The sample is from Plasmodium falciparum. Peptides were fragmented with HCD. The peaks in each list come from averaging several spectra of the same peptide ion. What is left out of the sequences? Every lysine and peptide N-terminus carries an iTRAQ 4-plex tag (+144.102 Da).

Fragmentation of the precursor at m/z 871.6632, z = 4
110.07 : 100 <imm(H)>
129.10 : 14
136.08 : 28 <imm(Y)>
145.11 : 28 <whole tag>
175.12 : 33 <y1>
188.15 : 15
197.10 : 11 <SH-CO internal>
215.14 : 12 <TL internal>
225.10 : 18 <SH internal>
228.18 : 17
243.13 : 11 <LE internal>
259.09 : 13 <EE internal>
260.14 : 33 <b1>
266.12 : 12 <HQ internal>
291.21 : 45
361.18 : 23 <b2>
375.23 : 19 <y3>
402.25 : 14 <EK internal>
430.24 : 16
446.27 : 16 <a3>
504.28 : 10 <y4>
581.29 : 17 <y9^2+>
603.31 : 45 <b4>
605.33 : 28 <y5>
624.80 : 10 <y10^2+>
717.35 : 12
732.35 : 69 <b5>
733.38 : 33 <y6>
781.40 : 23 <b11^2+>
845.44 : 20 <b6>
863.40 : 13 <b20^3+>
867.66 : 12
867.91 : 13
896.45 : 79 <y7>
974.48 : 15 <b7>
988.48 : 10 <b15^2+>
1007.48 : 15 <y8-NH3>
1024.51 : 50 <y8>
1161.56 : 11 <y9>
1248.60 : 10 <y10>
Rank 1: DTLEEIEEGEKPTESMESHQYQTEVTR
Reliability: secure
Chemical formula: C140[13C]6H231N37[15N]2O57S
Monoisotopic mass: 3482.6239 Da
Bond coverage: 17 of 26